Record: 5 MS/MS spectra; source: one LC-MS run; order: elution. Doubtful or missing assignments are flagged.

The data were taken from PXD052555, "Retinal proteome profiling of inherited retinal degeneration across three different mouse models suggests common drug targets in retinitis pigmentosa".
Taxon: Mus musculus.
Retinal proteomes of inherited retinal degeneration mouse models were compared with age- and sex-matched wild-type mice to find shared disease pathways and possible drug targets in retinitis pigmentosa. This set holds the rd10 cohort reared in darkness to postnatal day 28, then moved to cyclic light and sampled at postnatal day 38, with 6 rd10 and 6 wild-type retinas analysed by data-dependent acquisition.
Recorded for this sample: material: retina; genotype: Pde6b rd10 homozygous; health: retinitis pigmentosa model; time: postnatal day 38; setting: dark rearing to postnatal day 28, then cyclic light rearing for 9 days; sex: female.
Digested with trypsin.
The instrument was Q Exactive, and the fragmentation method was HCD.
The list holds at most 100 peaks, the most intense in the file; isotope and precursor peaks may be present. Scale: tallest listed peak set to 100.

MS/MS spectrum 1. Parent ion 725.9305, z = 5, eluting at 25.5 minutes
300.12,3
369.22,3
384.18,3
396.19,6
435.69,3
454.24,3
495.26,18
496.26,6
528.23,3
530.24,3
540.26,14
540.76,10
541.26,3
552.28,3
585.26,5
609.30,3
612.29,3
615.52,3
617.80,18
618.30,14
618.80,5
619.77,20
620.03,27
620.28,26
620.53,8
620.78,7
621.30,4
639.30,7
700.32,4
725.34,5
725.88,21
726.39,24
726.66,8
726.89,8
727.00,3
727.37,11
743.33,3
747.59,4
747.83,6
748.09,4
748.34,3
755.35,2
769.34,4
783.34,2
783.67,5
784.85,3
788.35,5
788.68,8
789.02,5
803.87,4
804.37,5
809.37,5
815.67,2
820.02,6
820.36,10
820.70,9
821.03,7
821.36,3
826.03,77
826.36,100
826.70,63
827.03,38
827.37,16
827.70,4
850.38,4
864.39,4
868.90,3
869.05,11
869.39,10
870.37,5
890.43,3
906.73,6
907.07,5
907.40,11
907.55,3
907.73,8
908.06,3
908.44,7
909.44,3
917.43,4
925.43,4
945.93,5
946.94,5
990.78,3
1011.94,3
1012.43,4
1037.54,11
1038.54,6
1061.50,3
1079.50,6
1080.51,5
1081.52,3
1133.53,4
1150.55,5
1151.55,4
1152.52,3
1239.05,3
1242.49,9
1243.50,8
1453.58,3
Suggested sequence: GPP[Oxidation]GAVGSP[Oxidation]GVNGAP[Oxidation]GEAGRDGNP[Oxidation]GSDGPP[Oxidation]GRDGQP[Oxidation]GHK (35%)
Fragment ions:
300.12 → int. P[Oxidation]GE
384.18 → int. P[Oxidation]GVN
396.19 → b5
454.24 → y4
495.26 → b6
496.26 → b6 isotope
552.28 → b7
609.30 → y12-NH3^2
617.80 → y12^2
618.30 → y12^2 isotope
618.80 → y12^2 2nd isotope
621.30 → b8-H2O
639.30 → b8
769.34 → y23^3
788.35 → y24^3
788.68 → y24^3 isotope
789.02 → y24^3 2nd isotope
803.87 → y16^2
804.37 → y16^2 isotope
809.37 → b10
826.03 → y25^3
826.36 → y25^3 isotope
826.70 → y25^3 2nd isotope
827.03 → y25^3 3rd isotope
890.43 → b11-H2O
906.73 → y28^3
907.07 → y28^3 isotope
907.40 → y28^3 2nd isotope
907.73 → y28^3 3rd isotope
908.44 → b11
909.44 → b11 isotope
1061.50 → b13-H2O
1079.50 → b13
1080.51 → b13 isotope
1133.53 → b14-NH3
1150.55 → b14
1151.55 → b14 isotope

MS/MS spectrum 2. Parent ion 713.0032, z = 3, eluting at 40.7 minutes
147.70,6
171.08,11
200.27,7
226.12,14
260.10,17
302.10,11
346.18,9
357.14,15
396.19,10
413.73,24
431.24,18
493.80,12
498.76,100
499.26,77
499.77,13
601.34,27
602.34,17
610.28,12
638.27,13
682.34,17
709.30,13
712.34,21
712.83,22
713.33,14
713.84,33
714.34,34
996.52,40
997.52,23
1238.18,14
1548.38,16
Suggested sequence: GSP[Oxidation]GADGPAGSP[Oxidation]GTP[Oxidation]GPQGIAGQR (35%)
Fragment ions:
171.08 → int. P[Oxidation]G
226.12 → int. PQ
357.14 → int. P[Oxidation]GAD
396.19 → int. P[Oxidation]GPQ
413.73 → y8^2
431.24 → y4
498.76 → y10^2
499.26 → y10^2 isotope
499.77 → y10^2 2nd isotope
601.34 → y6
602.34 → y6 isotope
996.52 → y10
997.52 → y10 isotope

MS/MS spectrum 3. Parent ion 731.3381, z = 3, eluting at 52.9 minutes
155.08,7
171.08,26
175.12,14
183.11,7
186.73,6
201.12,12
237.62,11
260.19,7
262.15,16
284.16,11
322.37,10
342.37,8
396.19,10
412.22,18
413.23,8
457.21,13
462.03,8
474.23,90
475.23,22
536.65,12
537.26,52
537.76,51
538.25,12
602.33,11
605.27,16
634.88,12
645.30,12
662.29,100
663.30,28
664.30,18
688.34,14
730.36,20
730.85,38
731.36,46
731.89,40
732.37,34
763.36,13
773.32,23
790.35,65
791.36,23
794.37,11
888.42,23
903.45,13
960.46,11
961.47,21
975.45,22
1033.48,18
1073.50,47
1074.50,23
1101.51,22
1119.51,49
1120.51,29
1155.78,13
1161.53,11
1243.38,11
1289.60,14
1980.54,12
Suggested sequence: GPAGPP[Oxidation]GPP[Oxidation]GASGSP[Oxidation]GLQGMP[Oxidation]GER (30%); alternatively GP[Oxidation]AGPP[Oxidation]GPPGASGSP[Oxidation]GLQGMP[Oxidation]GER (10%); alternatively GP[Oxidation]AGPPGPP[Oxidation]GASGSP[Oxidation]GLQGMP[Oxidation]GER (10%); alternatively GPAGP[Oxidation]P[Oxidation]GPPGASGSP[Oxidation]GLQGMP[Oxidation]GER (5%)
Fragment ions for the first candidate:
155.08 → b2
171.08 → int. P[Oxidation]G
175.12 → y1
237.62 → y4^2
284.16 → int. P[Oxidation]GL
412.22 → int. P[Oxidation]GLQ
457.21 → y4-NH3
474.23 → y4
475.23 → y4 isotope
537.26 → y10^2
537.76 → y10^2 isotope
605.27 → y5
662.29 → y6
663.30 → y6 isotope
664.30 → y6 2nd isotope
773.32 → y7-NH3
790.35 → y7
791.36 → y7 isotope
888.42 → b11
960.46 → y9
975.45 → b12
1073.50 → y10
1119.51 → b14
1120.51 → b14 isotope

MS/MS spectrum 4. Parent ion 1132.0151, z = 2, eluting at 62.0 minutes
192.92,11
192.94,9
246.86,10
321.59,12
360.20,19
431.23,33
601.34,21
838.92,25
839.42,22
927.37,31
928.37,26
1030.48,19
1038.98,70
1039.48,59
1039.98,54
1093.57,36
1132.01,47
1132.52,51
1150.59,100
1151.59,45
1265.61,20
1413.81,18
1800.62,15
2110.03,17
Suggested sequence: GEP[Oxidation]GDDGPSGLDGPP[Oxidation]GPQGLAGQR (35%)
Fragment ions:
360.20 → y3
431.23 → y4
601.34 → y6
838.92 → y18^2
839.42 → y18^2 isotope
1030.48 → y22-NH3^2
1038.98 → y22^2
1039.48 → y22^2 isotope
1039.98 → y22^2 2nd isotope
1093.57 → y11
1132.01 → precursor^2
1132.52 → precursor^2 isotope
1150.59 → y12
1151.59 → y12 isotope
1265.61 → y13

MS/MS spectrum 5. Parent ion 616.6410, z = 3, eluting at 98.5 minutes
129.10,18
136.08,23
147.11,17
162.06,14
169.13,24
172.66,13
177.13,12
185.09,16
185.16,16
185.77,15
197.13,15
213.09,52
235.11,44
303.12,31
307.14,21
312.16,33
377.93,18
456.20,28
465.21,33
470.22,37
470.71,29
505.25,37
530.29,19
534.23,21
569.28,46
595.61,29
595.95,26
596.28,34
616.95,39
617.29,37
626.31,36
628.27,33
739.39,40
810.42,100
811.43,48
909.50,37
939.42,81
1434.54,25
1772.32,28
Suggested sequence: [Carbamidomethyl]-GFGHIGIAVPDVYSAC[Carbamidomethyl]K (55%); alternatively GFGH[Carbamidomethyl]IGIAVPDVYSAC[Carbamidomethyl]K (15%)
Fragment ions for the first candidate:
129.10 → y1-H2O
136.08 → Y immonium
147.11 → y1
169.13 → int. VP-CO
185.09 → int. PD-CO
197.13 → int. VP
213.09 → int. PD
307.14 → y2
312.16 → int. VPD
456.20 → b4
465.21 → y4
470.22 → y8^2
470.71 → y8^2 isotope
569.28 → b5
626.31 → b6
628.27 → y5
739.39 → b7
810.42 → b8
811.43 → b8 isotope
909.50 → b9
939.42 → y8